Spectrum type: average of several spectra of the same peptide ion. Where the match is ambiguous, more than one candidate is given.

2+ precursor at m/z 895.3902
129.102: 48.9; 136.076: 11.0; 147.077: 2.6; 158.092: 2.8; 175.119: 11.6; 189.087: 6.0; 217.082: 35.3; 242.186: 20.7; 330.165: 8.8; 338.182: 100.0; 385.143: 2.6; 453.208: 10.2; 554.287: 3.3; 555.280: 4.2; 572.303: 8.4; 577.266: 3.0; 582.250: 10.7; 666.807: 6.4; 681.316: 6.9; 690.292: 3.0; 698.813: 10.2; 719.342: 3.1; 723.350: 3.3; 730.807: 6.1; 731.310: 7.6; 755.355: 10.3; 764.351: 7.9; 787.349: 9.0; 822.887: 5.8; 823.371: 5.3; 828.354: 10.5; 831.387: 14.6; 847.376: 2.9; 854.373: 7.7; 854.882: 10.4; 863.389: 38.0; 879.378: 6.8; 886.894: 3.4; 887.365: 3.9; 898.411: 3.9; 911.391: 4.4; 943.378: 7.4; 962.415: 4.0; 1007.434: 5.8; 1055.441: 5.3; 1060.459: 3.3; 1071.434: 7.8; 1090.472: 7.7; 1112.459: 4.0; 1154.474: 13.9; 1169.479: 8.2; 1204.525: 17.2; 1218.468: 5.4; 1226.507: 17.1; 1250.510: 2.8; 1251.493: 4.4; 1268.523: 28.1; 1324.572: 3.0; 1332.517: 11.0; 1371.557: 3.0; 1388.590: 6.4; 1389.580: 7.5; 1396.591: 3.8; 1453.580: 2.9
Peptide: SELKNM[Oxidation]QDM[Oxidation]VEDYR
Match probability: 0.99
Runners-up: none
Molecular formula: C72H116N20O29S2; Theoretical neutral mass: 1788.7659 Da; Matched intensity: 68%; Cleavages seen: 12 of 13
Labelled peaks: 136.076 is Y immonium; 158.092 is y1-17; 175.119 is y1; 189.087 is a2; 217.082 is b2; 242.186 is int. LK; 330.165 is b3; 338.182 is y2; 453.208 is y3; 554.287 is b5-18; 555.280 is b5-17; 572.303 is b5; 582.250 is y4; 681.316 is y5; 698.813 is y11-64^2; 719.342 is b6; 730.807 is y11^2; 731.310 is y11^2 iso1; 755.355 is y12-64^2; 764.351 is y6-64; 787.349 is y12^2; 828.354 is y6; 863.389 is parent-64^2; 879.378 is y7-64; 943.378 is y7; 962.415 is b8; 1007.434 is y8-64; 1071.434 is y8; 1154.474 is y9-64; 1218.468 is y9; 1268.523 is y10-64; 1332.517 is y10; 1388.590 is b12-64; 1389.580 is b12-64 iso1

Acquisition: The sample is from Homo sapiens. Fragmentation: HCD.